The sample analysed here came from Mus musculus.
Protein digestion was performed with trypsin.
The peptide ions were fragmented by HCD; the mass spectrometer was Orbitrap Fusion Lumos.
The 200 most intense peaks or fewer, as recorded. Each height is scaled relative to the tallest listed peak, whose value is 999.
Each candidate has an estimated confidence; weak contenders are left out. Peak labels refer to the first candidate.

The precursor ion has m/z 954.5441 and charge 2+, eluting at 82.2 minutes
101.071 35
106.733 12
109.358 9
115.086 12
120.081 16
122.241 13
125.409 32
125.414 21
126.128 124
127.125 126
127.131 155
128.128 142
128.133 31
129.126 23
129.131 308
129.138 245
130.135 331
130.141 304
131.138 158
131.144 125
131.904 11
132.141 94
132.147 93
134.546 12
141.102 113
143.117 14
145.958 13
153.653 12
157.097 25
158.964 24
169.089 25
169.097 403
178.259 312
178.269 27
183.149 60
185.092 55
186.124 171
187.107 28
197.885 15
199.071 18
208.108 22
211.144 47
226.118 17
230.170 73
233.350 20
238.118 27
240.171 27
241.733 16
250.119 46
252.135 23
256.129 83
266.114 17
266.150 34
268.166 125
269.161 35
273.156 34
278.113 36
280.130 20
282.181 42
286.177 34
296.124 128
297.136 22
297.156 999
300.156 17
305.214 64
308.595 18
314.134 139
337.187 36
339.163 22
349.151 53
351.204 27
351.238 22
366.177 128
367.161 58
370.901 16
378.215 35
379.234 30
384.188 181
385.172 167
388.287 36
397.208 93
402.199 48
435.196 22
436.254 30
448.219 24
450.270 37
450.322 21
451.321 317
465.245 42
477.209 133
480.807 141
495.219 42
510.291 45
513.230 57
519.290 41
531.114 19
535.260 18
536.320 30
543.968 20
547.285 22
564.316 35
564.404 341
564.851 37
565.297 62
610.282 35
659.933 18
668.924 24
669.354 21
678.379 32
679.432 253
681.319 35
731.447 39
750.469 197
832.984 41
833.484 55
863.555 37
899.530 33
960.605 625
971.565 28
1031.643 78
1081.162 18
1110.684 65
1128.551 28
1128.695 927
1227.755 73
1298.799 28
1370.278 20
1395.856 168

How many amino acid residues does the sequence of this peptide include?
Residue count: 16.

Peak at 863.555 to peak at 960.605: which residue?
Spacing 97.050 -> proline (P), residue mass 97.053.

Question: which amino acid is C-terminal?
K, lysine.

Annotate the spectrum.
451.321 -> y1, 564.404 -> y2, 679.432 -> y3, 750.469 -> y4, 863.555 -> y5, 960.605 -> y6, 1031.643 -> y7, 1128.695 -> y8, 564.851 -> y8^2+, 1227.755 -> y9, 1298.799 -> y10, 1395.856 -> y11, 314.134 -> b3, 385.172 -> b4, 513.230 -> b5, 610.282 -> b6, 681.319 -> b7, 1110.684 -> y8-H2O, 199.071 -> b2-H2O, 296.124 -> b3-H2O, 367.161 -> b4-H2O, 495.219 -> b5-H2O, 141.102 -> internal PA-CO, 157.097 -> internal SP-CO, 169.097 -> internal PA, 183.149 -> internal PL-CO, 185.092 -> internal SP, 211.144 -> internal PL, 226.118 -> internal QP, 238.118 -> internal SPA-H2O, 256.129 -> internal SPA, 266.150 -> internal PAP, 268.166 -> internal PAV, 282.181 -> internal APL, 297.156 -> internal PAQ, 300.156 -> internal LAD, 379.234 -> internal PAPL, 384.188 -> internal SPAQ, 397.208 -> internal PLAD, 436.254 -> internal PAVPA, 450.270 -> internal PAPLA, 465.245 -> internal PAQPA, 510.291 -> internal PLADL, 564.316 -> internal PAQPAV, 565.297 -> internal PAPLAD, 101.071 -> immonium Q, 305.214 -> whole tag, 126.128 -> reporter, 127.125 -> reporter, 127.131 -> reporter, 128.128 -> reporter, 128.133 -> reporter, 129.126 -> reporter, 129.131 -> reporter, 129.138 -> reporter, 130.135 -> reporter, 130.141 -> reporter, 131.138 -> reporter, 131.144 -> reporter, 132.141 -> reporter, 132.147 -> reporter

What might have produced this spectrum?
  [Acetyl]-SSPAQPAVPAPLADLK[TMTpro] (secure, 99%)

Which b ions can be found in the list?
b3, b4, b5, b6 and b7.

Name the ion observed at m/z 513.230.
Peak at m/z 513.230, assigned b5: the first 5 residues (SSPAQ), charge 1+.